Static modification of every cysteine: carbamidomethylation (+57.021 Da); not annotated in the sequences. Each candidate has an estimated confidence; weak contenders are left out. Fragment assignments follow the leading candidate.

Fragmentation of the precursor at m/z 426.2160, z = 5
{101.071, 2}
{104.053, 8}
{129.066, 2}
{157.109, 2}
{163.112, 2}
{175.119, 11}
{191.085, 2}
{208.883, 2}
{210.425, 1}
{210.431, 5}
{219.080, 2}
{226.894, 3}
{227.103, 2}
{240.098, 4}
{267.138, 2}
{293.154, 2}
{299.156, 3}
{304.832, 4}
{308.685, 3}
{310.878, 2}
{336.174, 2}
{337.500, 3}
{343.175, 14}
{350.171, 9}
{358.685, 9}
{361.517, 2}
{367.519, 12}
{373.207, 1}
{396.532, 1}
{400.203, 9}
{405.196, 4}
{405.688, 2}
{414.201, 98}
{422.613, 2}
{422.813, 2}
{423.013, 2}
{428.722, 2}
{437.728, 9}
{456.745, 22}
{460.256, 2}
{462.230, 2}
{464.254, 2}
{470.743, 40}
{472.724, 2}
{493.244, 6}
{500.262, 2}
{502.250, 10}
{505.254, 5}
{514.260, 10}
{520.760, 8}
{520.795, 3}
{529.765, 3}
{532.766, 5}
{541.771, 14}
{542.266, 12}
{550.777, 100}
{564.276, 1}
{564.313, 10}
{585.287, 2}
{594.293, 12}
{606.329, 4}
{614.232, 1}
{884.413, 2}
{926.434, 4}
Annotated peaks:
y1: 175.119
y3+++: 163.112
y4++: 308.685
y5++: 373.207
y6++: 437.728
y7++: 502.250
y8++: 550.777
y8+++: 367.519
y9++: 594.293
y9+++: 396.532
b2++: 157.109
b5++: 350.171
b6++: 414.201
b7++: 470.743
b8++: 514.260
b8+++: 343.175
y6-H2O++: 428.722
y7-H2O++: 493.244
y8-H2O++: 541.771
y8-NH3++: 542.266
y9-H2O++: 585.287
b6-H2O++: 405.196
b6-NH3++: 405.688
b7-NH3++: 462.230
b8-H2O++: 505.254
parent-H2O^5: 422.613
parent-NH3^5: 422.813
int PE: 227.103
int PEEEE: 614.232
Q immonium: 101.071
parent-NH3^5 isotope: 423.013
Likeliest peptide: RRPCEQISPEEEERRR
P(correct): 0.99
Molecular formula: C84H143N33O30S | Matched intensity: 74% | Protein: Fos-related antigen 1 (FOSL1, P15407) | Species: Homo sapiens | Observed mass: 2126.044 Da | Residues whose order the peaks leave open: P3-E5

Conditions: Sample from Homo sapiens. Recorded for this sample: strain: U2OS; material: cells; method: Q Exactive HF; fraction: F3. The enzyme used for digestion was trypsin. Fragmentation | HCD.